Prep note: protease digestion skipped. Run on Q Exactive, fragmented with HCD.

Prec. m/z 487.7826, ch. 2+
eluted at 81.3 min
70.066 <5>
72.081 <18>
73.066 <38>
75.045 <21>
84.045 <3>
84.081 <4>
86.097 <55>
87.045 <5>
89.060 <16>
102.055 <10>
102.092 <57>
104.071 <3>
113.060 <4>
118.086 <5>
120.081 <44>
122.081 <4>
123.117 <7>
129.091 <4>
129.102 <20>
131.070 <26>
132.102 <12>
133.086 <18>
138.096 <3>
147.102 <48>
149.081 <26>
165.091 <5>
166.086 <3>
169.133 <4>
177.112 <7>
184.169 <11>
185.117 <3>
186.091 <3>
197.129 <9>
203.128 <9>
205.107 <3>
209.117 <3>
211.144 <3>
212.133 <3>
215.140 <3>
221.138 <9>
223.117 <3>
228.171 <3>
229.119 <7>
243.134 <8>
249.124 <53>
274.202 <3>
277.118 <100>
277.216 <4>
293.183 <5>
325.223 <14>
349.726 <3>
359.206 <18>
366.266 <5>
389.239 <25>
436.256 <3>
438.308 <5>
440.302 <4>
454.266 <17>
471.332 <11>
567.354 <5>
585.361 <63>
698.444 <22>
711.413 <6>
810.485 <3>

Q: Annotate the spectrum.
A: 277.118 b2, 585.361 y5, 86.097 immonium L/I, 249.124 a2, 120.081 immonium F, 389.239 y3, 698.444 y6, 72.081 immonium V, 454.266 internal-PVKE, 325.223 internal-PVK, 132.102 y1, 102.055 immonium E, 197.129 internal-PV, 243.134 y2-H2O, 567.354 y5-H2O, 438.308 internal-IPVK, 293.183 y5(2+), 70.066 immonium P, 169.133 internal-PV-CO, 84.081 immonium K-NH3, 349.726 y6(2+), 84.045 immonium E-H2O, 228.171 internal-VK, 211.144 internal-IP

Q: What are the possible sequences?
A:
#1 FEIPVKEL [high]

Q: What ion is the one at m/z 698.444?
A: Ion: y6. m/z: 698.444. Corresponds to the last 6 residues (IPVKEL), charge 1+.